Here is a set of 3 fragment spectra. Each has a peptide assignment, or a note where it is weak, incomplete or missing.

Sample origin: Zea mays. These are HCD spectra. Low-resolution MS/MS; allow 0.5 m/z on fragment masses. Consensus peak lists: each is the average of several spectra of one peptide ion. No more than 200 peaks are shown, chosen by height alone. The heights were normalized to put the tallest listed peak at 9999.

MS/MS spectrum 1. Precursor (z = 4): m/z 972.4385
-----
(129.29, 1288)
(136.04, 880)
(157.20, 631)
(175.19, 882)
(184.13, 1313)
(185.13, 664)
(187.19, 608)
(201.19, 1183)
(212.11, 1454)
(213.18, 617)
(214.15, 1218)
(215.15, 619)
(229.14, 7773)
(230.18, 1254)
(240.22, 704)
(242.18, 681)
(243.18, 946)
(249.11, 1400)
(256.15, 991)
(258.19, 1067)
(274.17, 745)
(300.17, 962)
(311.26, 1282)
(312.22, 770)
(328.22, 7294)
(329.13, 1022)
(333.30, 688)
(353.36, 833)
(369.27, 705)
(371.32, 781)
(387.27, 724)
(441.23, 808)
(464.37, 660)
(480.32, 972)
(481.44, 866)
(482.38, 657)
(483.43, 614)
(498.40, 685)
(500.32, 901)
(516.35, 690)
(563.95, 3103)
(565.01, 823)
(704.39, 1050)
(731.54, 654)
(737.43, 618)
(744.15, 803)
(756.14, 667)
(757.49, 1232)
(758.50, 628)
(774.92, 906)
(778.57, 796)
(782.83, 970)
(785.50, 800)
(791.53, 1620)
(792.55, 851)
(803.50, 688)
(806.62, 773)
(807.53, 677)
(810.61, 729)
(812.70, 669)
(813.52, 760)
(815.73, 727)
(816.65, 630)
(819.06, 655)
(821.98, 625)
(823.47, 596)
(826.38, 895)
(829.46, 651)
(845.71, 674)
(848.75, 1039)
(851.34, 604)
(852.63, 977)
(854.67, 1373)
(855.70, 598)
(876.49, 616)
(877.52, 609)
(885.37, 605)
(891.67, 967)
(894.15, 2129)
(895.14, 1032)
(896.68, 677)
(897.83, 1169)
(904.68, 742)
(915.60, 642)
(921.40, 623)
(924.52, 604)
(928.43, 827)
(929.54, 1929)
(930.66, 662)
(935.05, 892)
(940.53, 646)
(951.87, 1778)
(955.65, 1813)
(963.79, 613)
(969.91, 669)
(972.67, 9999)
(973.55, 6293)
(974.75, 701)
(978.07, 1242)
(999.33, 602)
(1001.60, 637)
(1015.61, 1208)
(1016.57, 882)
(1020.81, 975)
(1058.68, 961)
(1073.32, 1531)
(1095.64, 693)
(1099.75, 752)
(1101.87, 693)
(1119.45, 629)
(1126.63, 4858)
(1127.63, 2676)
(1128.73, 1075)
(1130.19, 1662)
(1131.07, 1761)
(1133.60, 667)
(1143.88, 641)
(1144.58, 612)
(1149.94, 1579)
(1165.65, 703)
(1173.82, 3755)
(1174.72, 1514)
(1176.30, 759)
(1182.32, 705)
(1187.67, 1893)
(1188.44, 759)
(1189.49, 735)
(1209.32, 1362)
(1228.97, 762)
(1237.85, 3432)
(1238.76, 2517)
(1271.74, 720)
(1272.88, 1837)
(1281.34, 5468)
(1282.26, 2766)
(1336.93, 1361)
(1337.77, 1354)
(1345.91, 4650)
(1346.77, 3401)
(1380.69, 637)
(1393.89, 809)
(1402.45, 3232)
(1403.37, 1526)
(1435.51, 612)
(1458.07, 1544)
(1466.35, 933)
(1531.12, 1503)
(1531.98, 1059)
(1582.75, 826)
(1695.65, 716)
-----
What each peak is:
- b2, 229.14
- b3, 328.22
- y23++ or b23++, 1281.34
- y10, 1126.63
- y24++, 1345.91
- y20++, 1173.82
- y22++, 1237.85
- y25++, 1402.45
- y10++, 563.95
- y10 isotope, 1127.63
- y15++, 894.15
- y19++, 1130.19
- y7, 791.53
- y18++, 1073.32
- a2, 201.19
- y6, 704.39
- y4, 480.32
- y26++, 1466.35
- y1, 175.19
- Y immonium, 136.04
- y7 isotope, 792.55
- y8, 928.43
- b4, 441.23
- y3, 333.30
- b5, 498.40
- y1-H2O, 157.20
Top hit: NNVLGSEIEQLESGASNNEDYHC(+57.02)SIPTHSSHFASR (99%)
PTMs: carbamidomethylation on C23 | Calculated mass: 3885.7249 Da | Matched intensity: 32% | Bonds covered: 19 of 34

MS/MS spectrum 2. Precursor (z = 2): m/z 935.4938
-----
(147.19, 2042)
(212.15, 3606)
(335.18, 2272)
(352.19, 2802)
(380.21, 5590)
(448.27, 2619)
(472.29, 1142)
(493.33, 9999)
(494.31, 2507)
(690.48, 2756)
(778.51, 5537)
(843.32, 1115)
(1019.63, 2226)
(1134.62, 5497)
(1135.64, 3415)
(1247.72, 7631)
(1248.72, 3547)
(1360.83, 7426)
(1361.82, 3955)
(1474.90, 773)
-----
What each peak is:
- b5-NH3, 493.33
- y11, 1247.72
- y12, 1360.83
- b4-NH3, 380.21
- y10, 1134.62
- y12 isotope, 1361.82
- y11 isotope, 1248.72
- y10 isotope, 1135.64
- y6, 690.48
- b5-NH3 isotope, 494.31
- y9, 1019.63
- y1, 147.19
- y4-H2O, 472.29
- y15++, 843.32
Top hit: QGPNILLDDTLSIEVDK (90%)
PTMs: none | Calculated mass: 1868.9731 Da | Matched intensity: 77% | Bonds covered: 7 of 16

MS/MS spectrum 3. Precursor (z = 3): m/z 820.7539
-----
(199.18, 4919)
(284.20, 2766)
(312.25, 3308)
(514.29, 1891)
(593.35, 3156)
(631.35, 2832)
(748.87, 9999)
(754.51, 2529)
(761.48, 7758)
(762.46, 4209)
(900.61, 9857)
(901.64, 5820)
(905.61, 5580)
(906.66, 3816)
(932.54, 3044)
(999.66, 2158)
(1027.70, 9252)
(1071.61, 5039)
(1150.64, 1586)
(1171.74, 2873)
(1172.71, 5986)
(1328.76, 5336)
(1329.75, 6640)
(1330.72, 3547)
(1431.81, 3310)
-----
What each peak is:
- y8, 900.61
- b7, 761.48
- y13, 1329.75
- y8 isotope, 901.64
- b7 isotope, 762.46
- y13 isotope, 1330.72
- b19++, 932.54
- y11, 1171.74
- b6-NH3, 631.35
- y9, 999.66
Top hit: PSMNM(+15.99)AIIGVTGTDGVTTTTHLVK (45%); else PSM(+15.99)NMAIIGVTGTDGVTTTTHLVK (40%)